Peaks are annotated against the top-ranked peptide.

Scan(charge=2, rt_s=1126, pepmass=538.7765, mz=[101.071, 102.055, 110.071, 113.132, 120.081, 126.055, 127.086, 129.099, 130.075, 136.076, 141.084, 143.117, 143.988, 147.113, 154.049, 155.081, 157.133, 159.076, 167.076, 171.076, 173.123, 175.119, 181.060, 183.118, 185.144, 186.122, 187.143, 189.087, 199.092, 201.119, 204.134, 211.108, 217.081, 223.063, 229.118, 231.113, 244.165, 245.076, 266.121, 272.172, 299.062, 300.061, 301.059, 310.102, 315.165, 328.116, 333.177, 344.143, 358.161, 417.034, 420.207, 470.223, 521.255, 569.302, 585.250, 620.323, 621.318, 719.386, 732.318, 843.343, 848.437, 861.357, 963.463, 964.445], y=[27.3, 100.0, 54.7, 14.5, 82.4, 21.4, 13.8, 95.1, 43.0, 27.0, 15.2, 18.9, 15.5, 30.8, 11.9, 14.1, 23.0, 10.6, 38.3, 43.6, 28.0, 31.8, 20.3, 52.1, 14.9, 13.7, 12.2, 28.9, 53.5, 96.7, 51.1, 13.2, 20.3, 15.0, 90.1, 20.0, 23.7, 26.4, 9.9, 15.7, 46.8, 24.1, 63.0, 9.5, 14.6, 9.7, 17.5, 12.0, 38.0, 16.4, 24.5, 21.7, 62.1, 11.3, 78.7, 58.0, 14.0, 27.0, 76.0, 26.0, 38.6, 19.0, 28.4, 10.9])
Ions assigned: 147.113 -> y1 | 204.134 -> y2 | 333.177 -> y3 | 420.207 -> y4 | 521.255 -> y5 | 620.323 -> y6 | 719.386 -> y7 | 848.437 -> y8 | 963.463 -> y9 | 229.118 -> b2 | 358.161 -> b3 | 186.122 -> y2-H2O | 315.165 -> y3-H2O | 211.108 -> b2-H2O | 344.143 -> internal DEV | 102.055 -> immonium E
First choice: LDEVVTSEGK
Estimated confidence: confident
Modifications: none; Formula: C45H77N11O19; Precursor mass error: -1.2 ppm; Explained intensity: 30%; Source protein: Lysine-specific demethylase 4C (KDM4C, Q9H3R0); Protein positions: 672-681; Residues the ladder does not order: none

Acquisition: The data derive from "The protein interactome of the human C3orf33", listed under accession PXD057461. The sample comes from Homo sapiens. Conditions of this sample: strain: U2OS; material: cells; genotype: stable expression of 3xFlag-tagged C3orf33; treatment: anti-Flag affinity purification; medium: DMEM high glucose with 10% FBS; extract: anti-Flag bead eluate (3xFlag peptide competition). The digest was prepared with trypsin. The mass spectrometer was Q Exactive.